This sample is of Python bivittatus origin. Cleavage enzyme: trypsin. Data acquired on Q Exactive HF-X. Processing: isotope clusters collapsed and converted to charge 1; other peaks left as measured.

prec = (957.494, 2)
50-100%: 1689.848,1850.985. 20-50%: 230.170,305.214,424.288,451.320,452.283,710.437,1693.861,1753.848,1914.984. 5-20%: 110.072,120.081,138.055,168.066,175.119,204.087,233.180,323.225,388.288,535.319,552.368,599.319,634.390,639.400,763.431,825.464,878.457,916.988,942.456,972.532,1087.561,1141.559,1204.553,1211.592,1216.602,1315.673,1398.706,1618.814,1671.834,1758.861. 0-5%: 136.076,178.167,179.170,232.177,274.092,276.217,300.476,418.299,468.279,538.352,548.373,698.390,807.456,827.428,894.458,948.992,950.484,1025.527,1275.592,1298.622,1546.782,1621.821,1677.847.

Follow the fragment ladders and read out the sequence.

Given a precursor m/z of 957.494 and a charge of 2+, the neutral mass equals 1912.973 Da.

Starting from water plus a proton (19.018), the y series reads from the C-terminus:
y1 451.320: +432.302 = K(+304.21)
y2 552.368: +101.048 = T
y3 639.400: +87.032 = S
y4 710.437: +71.037 = A
y5 825.464: +115.027 = D
y6 972.532: +147.068 = F
y7 1087.561: +115.029 = D
y8 1216.602: +129.041 = E
y9 1315.673: +99.071 = V
What remains between the final y ion and the whole peptide (MH+)? 598.31 = a gap that could be F + M(+15.99), or M + Y, after taking off the terminal +304.21

b series (read from the N-terminus; start 1.007, a proton):
b1 452.283: +451.276 = F with the terminal +304.21
b2 599.319: +147.036 = M(+15.99)
b3 698.390: +99.071 = V
b4 827.428: +129.038 = E
b5 942.456: +115.028 = D
b7 1204.553: +262.097 = a gap that could be D + F, or M + M
b8 1275.592: +71.039 = A
MH+ - H2O - last b ion: 620.38 = an unresolved gap

The peptide that matches is (tmtpro)-FM(ox)VEDFDASTK(tmtpro), with a calculated mass of 1912.974 Da.

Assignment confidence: firm
Marked peaks: 451.32: y1, 552.37: y2, 639.40: y3, 710.44: y4, 825.46: y5, 972.53: y6, 1087.56: y7, 1216.60: y8, 1315.67: y9, 452.28: b1, 599.32: b2, 698.39: b3, 827.43: b4, 942.46: b5, 1204.55: b7, 1275.59: b8, 807.46: y5-H2O, 1398.71: y10-CH4SO, 535.32: b2-CH4SO, 634.39: b3-CH4SO, 763.43: b4-CH4SO, 878.46: b5-CH4SO, 1025.53: b6-CH4SO, 1211.59: b8-CH4SO, 1298.62: b9-CH4SO, 424.29: a1, 120.08: immonium F, 305.21: tag ion